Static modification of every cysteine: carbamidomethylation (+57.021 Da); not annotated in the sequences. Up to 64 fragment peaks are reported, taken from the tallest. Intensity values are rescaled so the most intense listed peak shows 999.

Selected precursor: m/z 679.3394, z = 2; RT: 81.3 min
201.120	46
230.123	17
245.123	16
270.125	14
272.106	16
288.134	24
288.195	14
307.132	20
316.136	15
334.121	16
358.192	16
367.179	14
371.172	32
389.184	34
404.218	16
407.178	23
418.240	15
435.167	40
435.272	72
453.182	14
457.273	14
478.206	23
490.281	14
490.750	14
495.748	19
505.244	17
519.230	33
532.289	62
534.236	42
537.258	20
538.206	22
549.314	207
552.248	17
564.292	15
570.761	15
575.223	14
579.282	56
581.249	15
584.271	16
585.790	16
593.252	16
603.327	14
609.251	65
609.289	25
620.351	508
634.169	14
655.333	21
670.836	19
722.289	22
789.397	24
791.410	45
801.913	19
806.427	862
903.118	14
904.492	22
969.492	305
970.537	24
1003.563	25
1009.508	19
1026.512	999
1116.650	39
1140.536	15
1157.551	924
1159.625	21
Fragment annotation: [(201.120, "b2"), (371.172, "b4-H2O"), (389.184, "b4"), (418.240, "y3-NH3"), (435.272, "y3"), (478.206, "int GYWA"), (505.244, "y8-NH3^2"), (519.230, "int WANF"), (532.289, "y4-NH3"), (534.236, "b5-H2O"), (549.314, "y4"), (552.248, "b5"), (570.761, "y9-NH3^2"), (579.282, "y9^2"), (603.327, "y5-NH3"), (620.351, "y5"), (789.397, "y6-NH3"), (806.427, "y6"), (969.492, "y7"), (1026.512, "y8"), (1140.536, "y9-NH3"), (1157.551, "y9")]
Putative peptide: TVMGYWANFIR - 99%
Elemental formula: C64H92N16O15S
Monoisotopic mass: 1356.6649 Da
Bond coverage: 7 of 10
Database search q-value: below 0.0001
Neutral mass: 1356.664 Da
Order not shown by the fragments: T1-V2, F9-R11

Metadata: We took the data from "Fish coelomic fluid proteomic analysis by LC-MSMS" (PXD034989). The digesting enzyme was trypsin. Instrument: timsTOF Pro.